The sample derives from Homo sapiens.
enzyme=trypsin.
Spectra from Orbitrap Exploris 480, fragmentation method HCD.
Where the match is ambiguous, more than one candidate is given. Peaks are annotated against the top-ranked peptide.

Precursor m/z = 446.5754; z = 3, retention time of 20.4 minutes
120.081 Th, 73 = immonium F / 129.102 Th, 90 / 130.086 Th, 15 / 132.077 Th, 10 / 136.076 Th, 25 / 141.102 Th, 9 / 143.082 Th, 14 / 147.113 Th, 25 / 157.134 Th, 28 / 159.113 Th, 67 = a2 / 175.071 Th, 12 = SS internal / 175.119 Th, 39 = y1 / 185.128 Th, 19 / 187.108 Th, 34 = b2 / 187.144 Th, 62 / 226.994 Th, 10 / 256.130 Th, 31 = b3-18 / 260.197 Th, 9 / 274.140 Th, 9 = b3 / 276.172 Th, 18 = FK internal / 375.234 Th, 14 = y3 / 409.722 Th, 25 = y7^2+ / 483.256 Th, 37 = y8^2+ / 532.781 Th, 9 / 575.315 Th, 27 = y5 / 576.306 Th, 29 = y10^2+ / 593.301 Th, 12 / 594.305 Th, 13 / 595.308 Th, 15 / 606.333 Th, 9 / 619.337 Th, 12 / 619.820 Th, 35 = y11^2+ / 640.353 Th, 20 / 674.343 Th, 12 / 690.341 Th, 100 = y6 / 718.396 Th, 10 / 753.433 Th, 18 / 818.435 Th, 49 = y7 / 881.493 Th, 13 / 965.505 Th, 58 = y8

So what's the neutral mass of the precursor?
1336.704 Da, where the mass equals 3 times (m/z − 1.00728).

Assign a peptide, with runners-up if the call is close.
#1 VSSVFKDEATVR (prob. 99%)

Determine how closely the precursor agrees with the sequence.
Calculation gives m/z 446.5735, hence an error of +4.2 ppm.

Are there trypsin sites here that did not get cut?
missed=1; after K6.

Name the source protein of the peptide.
Ran GTPase-activating protein 1 (RANGAP1, P46060), residues 476 to 487.

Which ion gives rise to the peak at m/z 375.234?
The signal at m/z 375.234 is annotated y3: the last 3 residues (TVR), charge 1+.